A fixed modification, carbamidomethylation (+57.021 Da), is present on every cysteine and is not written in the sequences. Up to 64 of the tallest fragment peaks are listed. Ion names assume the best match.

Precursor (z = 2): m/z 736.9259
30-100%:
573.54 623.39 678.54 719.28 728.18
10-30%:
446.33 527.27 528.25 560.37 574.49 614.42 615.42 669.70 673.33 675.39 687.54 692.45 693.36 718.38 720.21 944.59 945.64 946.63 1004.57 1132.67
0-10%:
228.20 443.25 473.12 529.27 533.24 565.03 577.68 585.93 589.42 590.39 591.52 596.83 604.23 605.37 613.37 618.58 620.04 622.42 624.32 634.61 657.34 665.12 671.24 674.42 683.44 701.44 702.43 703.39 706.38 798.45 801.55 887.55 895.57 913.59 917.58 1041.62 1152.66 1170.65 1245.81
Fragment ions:
- 560.37: y5
- 614.42: b11^2 or y11-H2O^2
- 623.39: y11^2
- 657.34: y6-H2O
- 675.39: y6
- 678.54: b12^2 or y12-H2O^2
- 687.54: y12^2
- 728.18: precursor-H2O^2
- 798.45: b7
- 895.57: b8-H2O
- 913.59: b8
- 917.58: y8
- 1004.57: y9
- 1041.62: b9
- 1132.67: y10
- 1152.66: b10-H2O
- 1170.65: b10
- 1245.81: y11
Top candidate: VQIKSNKDKEGKV
Probability: 0.99
Calculated mass: 1471.8358 Da
Explained intensity: 39%
Bonds covered: 9 of 12
Source protein: Cadherin-1 (CDH1, P12830)
Residues: 176-188
Species: Homo sapiens
Measured neutral mass: 1471.837 Da
Order not fixed by the main ion series: N6-K7, G11-V13

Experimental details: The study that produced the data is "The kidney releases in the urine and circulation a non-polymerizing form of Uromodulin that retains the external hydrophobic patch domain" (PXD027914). The sample was obtained from Homo sapiens. Experimental condition: method: Orbitrap Fusion Lumos, chymotrypsin digest, CID. Proteins were cut into peptides with chymotrypsin. The method of fragmentation was CID. Fragments were measured at unit resolution, so match them within 0.5 m/z.